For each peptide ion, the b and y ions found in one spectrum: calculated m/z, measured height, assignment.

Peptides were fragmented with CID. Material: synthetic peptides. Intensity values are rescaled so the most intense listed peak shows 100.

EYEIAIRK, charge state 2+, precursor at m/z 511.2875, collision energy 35
147.113	2	y1
293.113	13	b2
300.713	7	y5++
303.214	23	y2
365.235	13	y6++
416.298	29	y3
422.156	25	b3
438.235	2	b7++
446.766	36	y7++
487.335	100	y4
535.240	6	b4
600.419	65	y5
606.277	7	b5
719.361	3	b6
729.462	59	y6
875.462	18	b7
892.525	3	y7

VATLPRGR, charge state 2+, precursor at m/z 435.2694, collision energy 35
171.113	29	b2
175.119	29	y1
232.140	18	y2
243.151	29	y4++
272.160	65	b3
299.693	35	y5++
350.217	100	y6++
385.735	88	y7++
388.242	6	y3
485.294	94	y4
598.378	12	y5
638.398	12	b6
695.420	18	b7
699.426	35	y6
770.463	12	y7

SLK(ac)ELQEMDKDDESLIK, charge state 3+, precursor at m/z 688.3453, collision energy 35
201.123	1	b2
260.197	2	y2
352.695	2	y6++
371.229	9	b3
460.313	3	y4
474.256	3	y8++
500.271	5	b4
531.769	3	y9++
558.766	2	b9++
589.356	3	y5
597.290	3	y10++
613.356	7	b5
622.813	2	b10++
661.811	6	y11++
680.327	3	b11++
704.383	2	y6
725.840	5	y12++
737.840	2	b12++
741.414	2	b6
782.382	17	y13++
802.361	1	b13++
819.409	3	y7
845.877	2	b14++
846.903	67	y14++
870.457	1	b7
902.419	3	b15++
931.956	100	y15++
947.504	2	y8
958.961	2	b16++
1116.524	2	b9

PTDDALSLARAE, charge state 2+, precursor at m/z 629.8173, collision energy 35
199.108	8	b2
219.098	5	y2
314.135	16	b3
375.199	24	y3
380.222	2	y7++
429.162	35	b4
446.236	49	y4
473.254	4	y9++
500.199	42	b5
520.772	71	b10++
530.767	5	y10++
556.291	52	b11++
559.320	46	y5
581.291	7	y11++
613.283	51	b6
646.352	100	y6
700.315	11	b7
759.436	61	y7
813.399	12	b8
830.473	33	y8
884.436	10	b9
945.500	16	y9
1040.537	17	b10
1060.527	35	y10
1111.574	6	b11
1161.575	14	y11

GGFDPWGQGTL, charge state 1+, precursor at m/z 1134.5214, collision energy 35
475.251	4	y5
660.278	31	b6
661.330	4	y6
717.299	18	b7
758.383	100	y7
845.358	85	b8
873.410	12	y8
902.379	23	b9
1003.427	64	b10
1020.479	2	y9

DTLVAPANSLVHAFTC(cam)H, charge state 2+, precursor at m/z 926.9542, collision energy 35
316.107	2	y2
330.166	6	b3
417.155	5	y3
429.234	8	b4
500.271	9	b5
564.224	8	y4
593.277	1	y10++
635.261	9	y5
668.361	4	b7
677.322	33	y12++
712.841	47	y13++
762.375	15	y14++
769.404	2	b15++
772.320	23	y6
782.404	3	b8
818.917	10	y15++
849.419	3	b16++
869.436	20	b9
871.388	12	y7
982.520	1	b10
984.472	5	y8
1071.504	9	y9
1081.589	4	b11
1185.547	7	y10
1218.648	7	b12
1256.584	4	y11
1289.685	6	b13
1353.637	100	y12
1424.674	30	y13
1436.753	7	b14
1523.742	3	y14
1537.801	3	b15
1697.832	4	b16